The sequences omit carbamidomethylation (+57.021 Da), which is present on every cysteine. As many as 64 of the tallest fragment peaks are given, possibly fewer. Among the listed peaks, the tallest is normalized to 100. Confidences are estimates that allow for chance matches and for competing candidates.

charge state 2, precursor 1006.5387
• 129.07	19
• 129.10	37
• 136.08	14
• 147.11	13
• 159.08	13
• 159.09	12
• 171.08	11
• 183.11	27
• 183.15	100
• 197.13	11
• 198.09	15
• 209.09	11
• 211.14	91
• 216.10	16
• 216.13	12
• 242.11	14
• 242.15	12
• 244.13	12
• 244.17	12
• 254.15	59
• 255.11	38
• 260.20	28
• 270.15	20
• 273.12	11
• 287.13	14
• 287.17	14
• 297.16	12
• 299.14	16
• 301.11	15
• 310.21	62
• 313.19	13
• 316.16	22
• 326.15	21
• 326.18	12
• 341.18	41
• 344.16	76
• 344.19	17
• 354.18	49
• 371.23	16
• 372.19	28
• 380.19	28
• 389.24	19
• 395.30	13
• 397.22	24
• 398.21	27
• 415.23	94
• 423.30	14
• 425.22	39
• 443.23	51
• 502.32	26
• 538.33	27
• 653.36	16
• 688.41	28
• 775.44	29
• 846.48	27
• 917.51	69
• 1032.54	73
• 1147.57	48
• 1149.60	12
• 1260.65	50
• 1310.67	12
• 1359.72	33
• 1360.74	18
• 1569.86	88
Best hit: AGASGVPIVLDN[Deamidated]AASWIELK
P(correct): 0.98
Molecular formula: C91H146N22O29
Monoisotopic mass: 2011.0626 Da
Explained intensity: 75%
Neutral mass: 2011.063 Da
Residues whose order the peaks leave open: A1-G2, A3-S4, P7-I8
Peak labels:
- b2, 129.07
- y1-H2O, 129.10
- y1, 147.11
- AS internal, 159.08
- W immonium, 159.09
- PI-CO internal, 183.15
- VP internal, 197.13
- GAS-H2O internal, 198.09
- PI internal, 211.14
- GAS internal, 216.10
- SGV internal, 244.13
- GVP internal, 254.15
- y2, 260.20
- GASG internal, 273.12
- b4, 287.13
- VPI internal, 310.21
- a5, 316.16
- b5-H2O, 326.15
- SGVP internal, 341.18
- b5, 344.16
- y3-H2O, 371.23
- y3, 389.24
- a6, 415.23
- PIVL internal, 423.30
- b6-H2O, 425.22
- b6, 443.23
- y4, 502.32
- PIVLD internal, 538.33
- b8, 653.36
- y5, 688.41
- y6, 775.44
- y7, 846.48
- y8, 917.51
- y9, 1032.54
- y10, 1147.57
- b13-NH3, 1149.60
- y11, 1260.65
- y12, 1359.72
- y14, 1569.86

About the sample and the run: Cell pellets lysed by bead beating in TEAB/NaDOC/B-PER, TCA precipitation, reduction, alkylation, trypsin digestion, HLB SPE; nanoLC C18 (EASY-nLC 1200) with Q Exactive Plus Orbitrap, DDA top 10, label-free quantification. Sample details: organism: Clostridium kluyveri-dominated enrichment culture; material: cell pellet; medium: mineral medium. The digesting enzyme was trypsin. Fragmentation technique: HCD.